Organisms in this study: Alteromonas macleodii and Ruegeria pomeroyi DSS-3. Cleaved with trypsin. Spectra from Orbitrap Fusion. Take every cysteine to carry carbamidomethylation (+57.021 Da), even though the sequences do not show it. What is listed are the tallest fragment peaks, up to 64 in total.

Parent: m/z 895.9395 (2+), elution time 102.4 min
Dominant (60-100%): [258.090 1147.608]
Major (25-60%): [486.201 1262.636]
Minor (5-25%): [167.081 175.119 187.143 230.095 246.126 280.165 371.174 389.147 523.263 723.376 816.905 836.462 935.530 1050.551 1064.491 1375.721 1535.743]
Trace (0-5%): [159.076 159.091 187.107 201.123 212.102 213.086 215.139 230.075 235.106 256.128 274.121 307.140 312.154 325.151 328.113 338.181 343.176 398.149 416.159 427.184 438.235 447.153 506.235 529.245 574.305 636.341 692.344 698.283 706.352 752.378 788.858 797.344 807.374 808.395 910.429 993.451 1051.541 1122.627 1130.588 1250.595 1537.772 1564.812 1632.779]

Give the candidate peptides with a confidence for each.
SAPCIDPDVISLGQYR, probability 0.99

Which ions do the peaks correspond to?
b2 (159.076) | y1 (175.119) | int IS (201.123) | int DP (213.086) | int PC-CO (230.095) | int CI-CO (246.126) | b3 (256.128) | int PC (258.090) | int CI (274.121) | int PDV (312.154) | int DPD (328.113) | y2 (338.181) | int PCI (371.174) | int CID (389.147) | b4-H2O (398.149) | b4 (416.159) | int DPDV (427.184) | int PCID (486.201) | y4-NH3 (506.235) | y4 (523.263) | b5 (529.245) | y10++ (574.305) | y5 (636.341) | int PCIDPD (698.283) | y6-NH3 (706.352) | y6 (723.376) | y14-NH3++ (808.395) | y14++ (816.905) | y7 (836.462) | y8 (935.530) | y9 (1050.551) | y10-NH3 (1130.588) | y10 (1147.608) | b12-H2O (1250.595) | y11 (1262.636) | y12 (1375.721) | y13 (1535.743)

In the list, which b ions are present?
b2, b3, b4 and b5.

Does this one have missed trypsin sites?
No site was missed.